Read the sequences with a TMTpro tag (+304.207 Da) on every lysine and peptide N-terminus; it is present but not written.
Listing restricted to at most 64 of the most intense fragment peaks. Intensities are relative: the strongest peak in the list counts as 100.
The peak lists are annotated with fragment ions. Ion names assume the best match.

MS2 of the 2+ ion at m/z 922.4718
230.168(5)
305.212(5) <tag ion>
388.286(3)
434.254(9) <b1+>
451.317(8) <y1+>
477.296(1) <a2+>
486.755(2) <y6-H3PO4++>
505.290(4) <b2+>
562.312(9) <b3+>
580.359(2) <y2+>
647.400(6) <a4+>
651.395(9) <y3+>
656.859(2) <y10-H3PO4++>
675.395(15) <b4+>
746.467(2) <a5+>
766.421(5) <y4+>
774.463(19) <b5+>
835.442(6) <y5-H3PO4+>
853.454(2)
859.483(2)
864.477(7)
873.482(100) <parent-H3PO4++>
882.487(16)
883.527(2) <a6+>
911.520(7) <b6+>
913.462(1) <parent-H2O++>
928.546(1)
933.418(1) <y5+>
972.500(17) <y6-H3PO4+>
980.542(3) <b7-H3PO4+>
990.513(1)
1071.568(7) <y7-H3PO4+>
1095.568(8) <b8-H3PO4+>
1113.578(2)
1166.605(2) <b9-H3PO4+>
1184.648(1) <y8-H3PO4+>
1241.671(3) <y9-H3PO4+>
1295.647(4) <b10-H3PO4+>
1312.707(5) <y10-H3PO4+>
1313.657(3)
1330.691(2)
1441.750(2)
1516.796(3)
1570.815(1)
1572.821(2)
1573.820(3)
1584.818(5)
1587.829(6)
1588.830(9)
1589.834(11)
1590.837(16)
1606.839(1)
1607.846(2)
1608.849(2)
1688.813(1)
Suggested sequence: EAGIVHS(ph)DAEK (confidence 99%)
Modified residues: phosphorylation on S7
Molecular formula: C64[13C]14H129N16[15N]4O28P
Calculated mass: 1842.9374 Da
Precursor error: -4.5 ppm

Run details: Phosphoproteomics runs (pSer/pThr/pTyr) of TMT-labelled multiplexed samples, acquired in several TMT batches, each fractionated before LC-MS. Peptides were produced with trypsin as the protease. The peptide ions were fragmented by HCD.